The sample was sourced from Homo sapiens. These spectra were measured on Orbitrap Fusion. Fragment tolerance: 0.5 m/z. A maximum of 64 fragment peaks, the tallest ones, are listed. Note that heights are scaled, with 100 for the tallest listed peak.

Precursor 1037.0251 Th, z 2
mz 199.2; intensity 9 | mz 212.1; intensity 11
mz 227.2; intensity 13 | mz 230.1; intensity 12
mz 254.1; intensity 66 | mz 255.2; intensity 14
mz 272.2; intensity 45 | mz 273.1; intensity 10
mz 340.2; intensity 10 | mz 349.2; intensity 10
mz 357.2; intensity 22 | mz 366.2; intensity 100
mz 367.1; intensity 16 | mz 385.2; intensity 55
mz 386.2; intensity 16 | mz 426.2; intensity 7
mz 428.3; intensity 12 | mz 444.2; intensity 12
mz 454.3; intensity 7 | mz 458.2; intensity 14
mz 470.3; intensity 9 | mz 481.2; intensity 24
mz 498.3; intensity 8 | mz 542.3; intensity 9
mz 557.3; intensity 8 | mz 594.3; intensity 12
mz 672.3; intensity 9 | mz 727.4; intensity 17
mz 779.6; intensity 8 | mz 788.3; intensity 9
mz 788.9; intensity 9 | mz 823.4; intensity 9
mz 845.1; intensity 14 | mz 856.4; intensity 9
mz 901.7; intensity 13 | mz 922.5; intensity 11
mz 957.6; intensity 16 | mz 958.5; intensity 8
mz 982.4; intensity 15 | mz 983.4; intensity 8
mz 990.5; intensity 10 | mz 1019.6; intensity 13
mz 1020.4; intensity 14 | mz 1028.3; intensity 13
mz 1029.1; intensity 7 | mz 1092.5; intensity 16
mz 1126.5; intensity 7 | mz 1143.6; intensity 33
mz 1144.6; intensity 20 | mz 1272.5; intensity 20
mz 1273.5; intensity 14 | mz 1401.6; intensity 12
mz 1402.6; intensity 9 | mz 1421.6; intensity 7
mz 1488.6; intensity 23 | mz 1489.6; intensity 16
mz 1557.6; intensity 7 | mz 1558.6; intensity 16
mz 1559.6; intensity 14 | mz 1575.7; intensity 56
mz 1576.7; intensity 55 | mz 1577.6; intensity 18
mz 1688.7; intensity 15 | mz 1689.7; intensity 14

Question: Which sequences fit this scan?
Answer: GTILISSEEGETEANNHK[+8.0142]K[+8.0142], probability 0.99

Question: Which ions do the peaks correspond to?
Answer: 254.1 b3-H2O+; 272.2 b3+; 357.2 a4+; 385.2 b4+; 386.2 b4+ 13C; 428.3 y3+; 470.3 a5+; 481.2 b5-NH3+; 498.3 b5+; 542.3 y4+; 557.3 a6+; 672.3 b7+; 727.4 y6+; 779.6 y14-H2O++; 788.3 y14++; 845.1 y15++; 856.4 y7+; 957.6 y8+; 958.5 y8+ 13C; 1028.3 prec-H2O++; 1126.5 y10-NH3+; 1143.6 y10+; 1144.6 y10+ 13C; 1272.5 y11+; 1273.5 y11+ 13C; 1401.6 y12+; 1402.6 y12+ 13C; 1488.6 y13+; 1489.6 y13+ 13C; 1557.6 y14-H2O+; 1558.6 y14-NH3+; 1559.6 y14-NH3+ 13C; 1575.7 y14+; 1576.7 y14+ 13C; 1688.7 y15+; 1689.7 y15+ 13C